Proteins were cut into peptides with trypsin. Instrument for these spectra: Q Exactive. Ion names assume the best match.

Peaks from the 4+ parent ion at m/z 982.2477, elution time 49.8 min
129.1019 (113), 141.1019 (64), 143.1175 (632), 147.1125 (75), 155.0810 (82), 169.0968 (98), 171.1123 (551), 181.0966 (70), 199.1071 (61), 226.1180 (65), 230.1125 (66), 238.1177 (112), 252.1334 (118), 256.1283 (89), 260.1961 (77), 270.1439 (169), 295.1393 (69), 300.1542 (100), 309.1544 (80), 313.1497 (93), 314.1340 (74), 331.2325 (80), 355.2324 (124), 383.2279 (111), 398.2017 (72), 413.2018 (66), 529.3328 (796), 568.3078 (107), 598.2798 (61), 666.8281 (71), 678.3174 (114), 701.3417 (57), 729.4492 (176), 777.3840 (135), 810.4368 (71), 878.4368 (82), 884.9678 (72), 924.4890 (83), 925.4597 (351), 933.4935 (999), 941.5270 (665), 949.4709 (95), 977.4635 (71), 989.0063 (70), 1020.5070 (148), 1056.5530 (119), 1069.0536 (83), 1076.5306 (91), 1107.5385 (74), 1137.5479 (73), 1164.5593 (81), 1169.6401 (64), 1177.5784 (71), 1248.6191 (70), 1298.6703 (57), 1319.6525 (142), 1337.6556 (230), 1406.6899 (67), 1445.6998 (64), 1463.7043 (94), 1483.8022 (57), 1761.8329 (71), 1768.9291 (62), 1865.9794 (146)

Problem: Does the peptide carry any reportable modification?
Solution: No modifications to list.

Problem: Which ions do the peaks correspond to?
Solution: y18 2+ 933.4935, y5 529.3328, y9 941.5270, a2 143.1175, b2 171.1123, y7 729.4492, PTA internal 270.1439, y18 1865.9794, b13 1319.6525, y10 1056.5530, PTA-H2O internal 252.1334, PSEVQH internal 678.3174, y1-H2O 129.1019, PAS-H2O internal 238.1177, IPTA internal 383.2279, PPSTGK internal 568.3078, b3 300.1542, PA internal 169.0968, a9 949.4709, b15 1463.7043, ASGP internal 313.1497, b10 1076.5306, PAS internal 256.1283, y21 2+ 1069.0536, GP internal 155.0810, y3 331.2325, y2 260.1961, y1 147.1125, EPS internal 314.1340, y17 2+ 884.9678, PASAA internal 398.2017, b11 1177.5784, b9 977.4635, b12 1248.6191, PT-H2O internal 181.0966, y19-H2O 2+ 989.0063, b14 1406.6899, VEPS internal 413.2018, AAS internal 230.1125, GPA internal 226.1180, b15-H2O 1445.6998, PA-CO internal 141.1019, y11 1169.6401, y17 1768.9291, PT internal 199.1071, y12 1298.6703, y14 1483.8022

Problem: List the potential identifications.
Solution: AVEPSEVQHVTAASGPASAAAEPPSTGKEIDPDSIPTAIK, probability 99%

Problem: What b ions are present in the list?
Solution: b2, b3, b9, b10, b11, b12, b13, b14 and b15.

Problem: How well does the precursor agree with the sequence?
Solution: Computed m/z 982.2471, giving +0.6 ppm error.

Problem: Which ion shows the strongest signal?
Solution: Peak m/z 933.4935 -> y18 2+: the last 18 residues (PPSTGKEIDPDSIPTAIK), charge 2+.

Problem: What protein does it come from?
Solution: Serine/Arginine-related protein 53 (Rsrc1, Q9DBU6), residues 254 to 293.